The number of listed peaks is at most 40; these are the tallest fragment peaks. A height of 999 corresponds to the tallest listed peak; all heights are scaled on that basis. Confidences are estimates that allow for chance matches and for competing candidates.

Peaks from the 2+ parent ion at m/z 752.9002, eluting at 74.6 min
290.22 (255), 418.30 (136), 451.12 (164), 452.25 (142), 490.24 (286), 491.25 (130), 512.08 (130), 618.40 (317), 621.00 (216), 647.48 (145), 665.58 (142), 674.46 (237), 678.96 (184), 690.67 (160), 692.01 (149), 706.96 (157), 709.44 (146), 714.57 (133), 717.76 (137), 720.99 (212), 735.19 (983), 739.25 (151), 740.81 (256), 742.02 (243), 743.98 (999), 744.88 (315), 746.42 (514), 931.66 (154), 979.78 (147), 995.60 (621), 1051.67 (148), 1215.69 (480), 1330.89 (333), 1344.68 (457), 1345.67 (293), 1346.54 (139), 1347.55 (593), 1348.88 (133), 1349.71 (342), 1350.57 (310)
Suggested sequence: (+304.21)-SLLQPQEDDR (high)
Mods: a TMTpro tag on the N-terminus | Molecular formula: C57[13C]7H106N16[15N]2O23 | Calculated monoisotopic mass: 1503.7854 Da | Matched intensity: 26% | Cleavages seen: 4 of 9 | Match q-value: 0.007 | Source protein: E3 ubiquitin-protein ligase TRIM71 (TRIM71, Q2Q1W2) | Precursor neutral mass: 1503.786 Da
Explained peaks: 743.98 parent-18^2, 746.42 b4, 1215.69 b8, 1330.89 b9, 618.40 b3, 290.22 y2

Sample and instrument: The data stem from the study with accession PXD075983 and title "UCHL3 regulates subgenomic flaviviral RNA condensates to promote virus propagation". organism=Homo sapiens. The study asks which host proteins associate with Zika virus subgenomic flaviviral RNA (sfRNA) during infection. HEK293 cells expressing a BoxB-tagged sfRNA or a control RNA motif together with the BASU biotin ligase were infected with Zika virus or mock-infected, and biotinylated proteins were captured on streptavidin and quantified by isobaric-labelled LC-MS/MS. Experimental condition: strain: HEK293; material: streptavidin pulldown of cell lysate; extract: biotinylated proteins (BASU proximity labelling, streptavidin enrichment); mixed conditions: ZIKV sfRNA-BoxB or control RNA motif, Zika virus or mock infection. The digesting enzyme was trypsin. The peptide ions were fragmented by CID; the mass spectrometer was Q Exactive HF. Low-resolution MS/MS; allow 0.5 m/z on fragment masses.